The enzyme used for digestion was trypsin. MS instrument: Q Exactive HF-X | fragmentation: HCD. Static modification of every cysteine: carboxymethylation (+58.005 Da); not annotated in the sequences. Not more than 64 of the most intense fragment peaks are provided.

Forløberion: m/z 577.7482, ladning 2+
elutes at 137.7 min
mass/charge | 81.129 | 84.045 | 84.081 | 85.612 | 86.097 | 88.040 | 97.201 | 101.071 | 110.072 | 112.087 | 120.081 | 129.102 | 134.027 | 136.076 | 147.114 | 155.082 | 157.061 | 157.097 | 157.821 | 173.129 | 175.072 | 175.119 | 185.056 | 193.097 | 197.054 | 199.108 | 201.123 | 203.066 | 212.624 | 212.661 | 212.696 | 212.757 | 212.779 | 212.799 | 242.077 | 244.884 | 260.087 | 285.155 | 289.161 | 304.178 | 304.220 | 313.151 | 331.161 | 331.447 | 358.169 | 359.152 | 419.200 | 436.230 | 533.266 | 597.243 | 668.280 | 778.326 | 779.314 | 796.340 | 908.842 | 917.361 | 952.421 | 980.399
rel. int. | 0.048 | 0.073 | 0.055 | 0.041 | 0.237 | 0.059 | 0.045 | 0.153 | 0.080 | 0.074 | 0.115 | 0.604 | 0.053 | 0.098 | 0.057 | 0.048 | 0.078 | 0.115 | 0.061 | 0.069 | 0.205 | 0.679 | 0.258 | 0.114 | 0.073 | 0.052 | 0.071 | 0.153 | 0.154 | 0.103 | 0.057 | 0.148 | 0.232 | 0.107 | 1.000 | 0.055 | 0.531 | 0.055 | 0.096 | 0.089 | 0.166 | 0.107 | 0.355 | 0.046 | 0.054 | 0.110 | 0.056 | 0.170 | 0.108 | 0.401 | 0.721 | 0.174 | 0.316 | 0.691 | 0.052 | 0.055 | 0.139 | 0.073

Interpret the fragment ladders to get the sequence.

Precursor neutral mass is 1153.482 Da (m/z 577.7482, charge state 2+).

We read the y series from the C-terminus, starting from water plus a proton (19.018):
y1 175.119: +156.101 = R
y2 289.161: +114.042 = N
y3 436.230: +147.069 = F
y4 597.243: +161.013 = C(+58.01)
y5 668.280: +71.037 = A
y6 796.340: +128.060 = Q
y8 952.421: +156.081 = a mass that would fit G + V
Gap from the last y ion to MH+: 202.07 = a mass that would fit A + M, or D + S

b series | from N-terminus | start H+ (1.007):
b2 203.066: +202.059 = a mass that would fit A + M, or D + S
b3 260.087: +57.021 = G
b4 359.152: +99.065 = V

The steps fix <gap 202.059>GVQACFNR, where a mass stands for residues that they leave open.

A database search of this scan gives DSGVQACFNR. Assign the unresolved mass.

Gap 202.059 -> DS (202.059)
Total: 1153.482 Da calculated, 1153.482 Da from the precursor.

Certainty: firm, 99%
Fragment annotation:
84.05,Q-NH3 immonium
88.04,a1
101.07,Q immonium
112.09,R-NH3 immonium
120.08,F immonium
129.10,int. GV-CO
157.10,int. GV
175.07,a2
175.12,y1
185.06,b2-H2O
203.07,b2
242.08,b3-H2O
260.09,b3
285.16,int. GVQ
289.16,y2
331.16,a4
359.15,b4
419.20,y3-NH3
436.23,y3
597.24,y4
668.28,y5
779.31,y6-NH3
796.34,y6
952.42,y8